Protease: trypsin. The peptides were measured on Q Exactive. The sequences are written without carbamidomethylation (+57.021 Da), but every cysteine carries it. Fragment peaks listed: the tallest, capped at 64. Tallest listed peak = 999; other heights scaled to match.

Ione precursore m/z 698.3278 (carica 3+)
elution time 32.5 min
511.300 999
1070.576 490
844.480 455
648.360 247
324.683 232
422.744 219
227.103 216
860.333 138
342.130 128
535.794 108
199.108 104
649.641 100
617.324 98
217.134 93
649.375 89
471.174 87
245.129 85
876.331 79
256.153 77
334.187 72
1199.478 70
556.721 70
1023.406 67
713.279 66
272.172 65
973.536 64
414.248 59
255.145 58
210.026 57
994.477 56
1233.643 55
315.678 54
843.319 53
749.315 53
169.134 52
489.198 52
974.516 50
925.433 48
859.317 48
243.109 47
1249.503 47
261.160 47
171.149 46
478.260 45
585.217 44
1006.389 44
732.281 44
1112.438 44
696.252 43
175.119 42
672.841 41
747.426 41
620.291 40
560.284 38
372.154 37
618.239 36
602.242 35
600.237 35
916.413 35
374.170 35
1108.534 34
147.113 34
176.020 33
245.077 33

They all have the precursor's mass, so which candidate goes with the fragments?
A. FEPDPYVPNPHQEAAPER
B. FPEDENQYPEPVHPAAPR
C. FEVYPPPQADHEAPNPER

Choice B (FPEDENQYPEPVHPAAPR). The b and y ions that match come to 5 for A, 21 for B and 1 for C.

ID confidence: 98%
Fragment assignments: 175.119 y1 +R, 272.172 y2 +P, 414.248 y4 +AA, 511.300 y5 +P, 256.153 y5 2+, 648.360 y6 +H, 324.683 y6 2+, 747.426 y7 +V, 844.480 y8 +P, 422.744 y8 2+, 1070.576 y10 +PE, 535.794 y10 2+, 1233.643 y11 +Y, 617.324 y11 2+, 245.129 b2 +FP, 374.170 b3 +E, 489.198 b4 +D, 618.239 b5 +E, 732.281 b6 +N, 1023.406 b8 +QY, 1249.503 b10 +PE, 255.145 y2-NH3, 478.260 y9-H2O 2+, 672.841 y12-NH3 2+, 916.413 y16-NH3 2+, 600.237 b5-H2O, 843.319 b7-NH3, 1006.389 b8-NH3, 217.134 a2, 199.108 internal-PE-CO, 227.103 internal-PE, 243.109 internal-NQ, 245.077 internal-ED, 334.187 internal-PVH, 342.130 internal-PED, 372.154 internal-ENQ, 471.174 internal-PEDE, 560.284 internal-PEPVH, 585.217 internal-PEDEN, 713.279 internal-PEDENQ